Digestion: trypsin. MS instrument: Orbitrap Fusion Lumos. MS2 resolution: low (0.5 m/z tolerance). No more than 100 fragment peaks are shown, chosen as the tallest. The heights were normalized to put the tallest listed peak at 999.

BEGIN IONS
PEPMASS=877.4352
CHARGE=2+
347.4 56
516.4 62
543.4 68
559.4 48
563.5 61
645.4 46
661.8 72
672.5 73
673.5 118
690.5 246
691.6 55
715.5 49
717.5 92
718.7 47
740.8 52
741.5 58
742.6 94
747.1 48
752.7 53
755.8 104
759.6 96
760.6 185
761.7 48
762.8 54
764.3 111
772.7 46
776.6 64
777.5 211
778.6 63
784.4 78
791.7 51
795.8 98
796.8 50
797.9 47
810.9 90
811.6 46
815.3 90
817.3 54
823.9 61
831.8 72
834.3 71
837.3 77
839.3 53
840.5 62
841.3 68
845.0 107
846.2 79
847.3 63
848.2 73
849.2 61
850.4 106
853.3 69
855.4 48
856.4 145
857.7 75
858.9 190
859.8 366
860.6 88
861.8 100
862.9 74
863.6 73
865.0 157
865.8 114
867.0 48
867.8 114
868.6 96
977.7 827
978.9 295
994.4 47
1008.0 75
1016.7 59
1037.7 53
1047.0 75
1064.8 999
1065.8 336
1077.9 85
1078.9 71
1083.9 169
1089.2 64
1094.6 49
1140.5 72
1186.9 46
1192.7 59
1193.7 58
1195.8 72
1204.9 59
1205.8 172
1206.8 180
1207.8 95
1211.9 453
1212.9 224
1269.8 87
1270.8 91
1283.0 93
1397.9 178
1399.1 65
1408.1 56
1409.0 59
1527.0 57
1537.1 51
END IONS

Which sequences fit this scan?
{"NLEDAFSPYGTVIEAK": "99%"}

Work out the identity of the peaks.
347.4 y3; 559.4 y5; 717.5 y7; 977.7 y9; 1064.8 y10; 1211.9 y11; 1283.0 y12; 1397.9 y13; 1527.0 y14; 764.3 y14++; 543.4 b5; 690.5 b6; 777.5 b7; 1037.7 b9; 1094.6 b10; 1195.8 b11; 863.6 y8-NH3; 672.5 b6-H2O; 673.5 b6-NH3; 759.6 b7-H2O; 760.6 b7-NH3; 691.6 b6 iso1; 718.7 y7 iso1; 761.7 b7-NH3 iso1; 778.6 b7 iso1; 978.9 y9 iso1; 1065.8 y10 iso1; 1212.9 y11 iso1; 1399.1 y13 iso1

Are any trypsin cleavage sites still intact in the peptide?
None were missed.

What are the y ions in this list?
y3, y5, y7, y9, y10, y11, y12, y13 and y14.